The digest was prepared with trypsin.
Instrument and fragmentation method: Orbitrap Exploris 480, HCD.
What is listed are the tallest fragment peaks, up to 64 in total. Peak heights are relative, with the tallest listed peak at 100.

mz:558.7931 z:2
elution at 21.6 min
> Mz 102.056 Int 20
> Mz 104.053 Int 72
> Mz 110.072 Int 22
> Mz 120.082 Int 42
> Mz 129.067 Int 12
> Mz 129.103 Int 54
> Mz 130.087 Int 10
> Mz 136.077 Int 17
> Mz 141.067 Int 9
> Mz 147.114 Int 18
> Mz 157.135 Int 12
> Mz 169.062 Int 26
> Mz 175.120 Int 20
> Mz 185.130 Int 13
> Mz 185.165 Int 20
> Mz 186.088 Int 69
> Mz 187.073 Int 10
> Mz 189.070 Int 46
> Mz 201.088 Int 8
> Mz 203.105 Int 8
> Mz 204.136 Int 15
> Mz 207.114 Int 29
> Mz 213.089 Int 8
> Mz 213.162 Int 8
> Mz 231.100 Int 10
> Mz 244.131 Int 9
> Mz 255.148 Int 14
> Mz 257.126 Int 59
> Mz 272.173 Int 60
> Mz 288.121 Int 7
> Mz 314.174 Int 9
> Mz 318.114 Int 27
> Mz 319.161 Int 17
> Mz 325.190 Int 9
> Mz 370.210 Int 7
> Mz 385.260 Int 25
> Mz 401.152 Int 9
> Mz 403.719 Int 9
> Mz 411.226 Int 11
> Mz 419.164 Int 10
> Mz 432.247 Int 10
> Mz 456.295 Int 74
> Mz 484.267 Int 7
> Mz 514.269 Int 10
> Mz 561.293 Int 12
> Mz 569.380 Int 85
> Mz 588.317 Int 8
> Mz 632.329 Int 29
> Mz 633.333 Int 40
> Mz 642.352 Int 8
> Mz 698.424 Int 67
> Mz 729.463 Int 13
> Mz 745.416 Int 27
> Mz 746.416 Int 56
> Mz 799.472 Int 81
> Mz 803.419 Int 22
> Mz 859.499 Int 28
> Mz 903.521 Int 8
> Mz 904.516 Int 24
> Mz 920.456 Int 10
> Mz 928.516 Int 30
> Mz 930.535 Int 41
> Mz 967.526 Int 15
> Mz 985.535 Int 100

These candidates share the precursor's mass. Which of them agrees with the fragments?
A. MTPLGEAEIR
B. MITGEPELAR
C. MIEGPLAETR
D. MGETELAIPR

Best fit: D
Compare the matched b and y ions: 2 for A, 2 for B, 2 for C and 12 for D.

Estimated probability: 99%
Ions assigned:
y(9): 985.535
y(5): 569.380
y(7): 799.472
y(4): 456.295
immonium M: 104.053
y(6): 698.424
y(2): 272.173
b(2): 189.070
y(8): 928.516
b(3): 318.114
int GE-H2O: 169.062
y(3): 385.260
y(1): 175.120
immonium E: 102.056
y(9)-H2O: 967.526
y(2)-NH3: 255.148
int LA: 185.130
int LA-CO: 157.135
int ET: 231.100
int GE: 187.073
b(4): 419.164
b(4)-H2O: 401.152
int ELA: 314.174
int ET-CO: 203.105
int ET-H2O: 213.089
int GET: 288.121
y(9)-H2O++: 484.267
Probable co-eluting peptide: GQAIIAEIDGK (2+), giving y(1) 147.114, b(2) 186.088, y(2) 204.136, b(3) 257.126, y(3) 319.161, b(4) 370.210, y(4) 432.247, y(5) 561.293, y(6) 632.329, y(7) 745.416